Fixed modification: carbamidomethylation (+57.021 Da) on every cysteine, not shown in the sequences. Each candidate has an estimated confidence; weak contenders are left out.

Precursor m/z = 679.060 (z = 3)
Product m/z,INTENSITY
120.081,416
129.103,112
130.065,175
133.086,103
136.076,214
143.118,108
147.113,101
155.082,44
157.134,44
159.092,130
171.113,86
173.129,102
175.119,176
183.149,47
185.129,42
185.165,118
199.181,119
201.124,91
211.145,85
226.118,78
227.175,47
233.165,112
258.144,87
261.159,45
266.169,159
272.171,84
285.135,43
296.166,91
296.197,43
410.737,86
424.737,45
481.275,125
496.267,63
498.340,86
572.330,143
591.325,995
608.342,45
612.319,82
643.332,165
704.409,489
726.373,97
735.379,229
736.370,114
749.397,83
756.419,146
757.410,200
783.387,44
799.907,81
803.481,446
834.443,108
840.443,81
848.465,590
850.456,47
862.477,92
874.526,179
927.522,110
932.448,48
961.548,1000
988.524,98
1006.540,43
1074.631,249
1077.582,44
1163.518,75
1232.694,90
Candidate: VLGHVNN[+0.9840]ILISAVLPTAFR
Posterior probability: 50%
Alternatives: VLGHVN[+0.9840]NILISAVLPTAFR, 45%
Source protein: Ganglioside-induced differentiation-associated protein 1 (GDAP1, Q8TB36); Position in protein: 292-310; Taxon: Homo sapiens; Measured neutral mass: 2034.158 Da
Peaks accounted for for the first candidate: {"y1": 175.12, "y5": 591.33, "y5++": 296.17, "y6": 704.41, "y7": 803.48, "b7": 735.38, "b8": 848.47, "b8++": 424.74, "b9": 961.55, "b9++": 481.28, "b10": 1074.63, "b12": 1232.69, "b11-H2O++": 572.33, "b12-NH3++": 608.34, "a2": 185.17, "int LG-CO": 143.12, "int LG": 171.11, "int IS-CO": 173.13, "int LP-CO": 183.15, "int IL-CO": 199.18, "int IS": 201.12, "int LP": 211.15, "int IL": 227.18, "int SAV": 258.14, "imm(F)": 120.08}

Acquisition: Origin (species): Homo sapiens. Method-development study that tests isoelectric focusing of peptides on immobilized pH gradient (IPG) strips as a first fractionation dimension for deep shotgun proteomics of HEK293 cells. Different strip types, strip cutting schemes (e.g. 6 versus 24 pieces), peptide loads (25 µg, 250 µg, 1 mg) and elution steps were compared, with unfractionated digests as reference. Recorded for this sample: run type: fraction series; strain: HEK293; material: cells; dose: 250 µg peptide; fraction: 04. The proteins underwent trypsin digestion. The peptide ions were fragmented by HCD.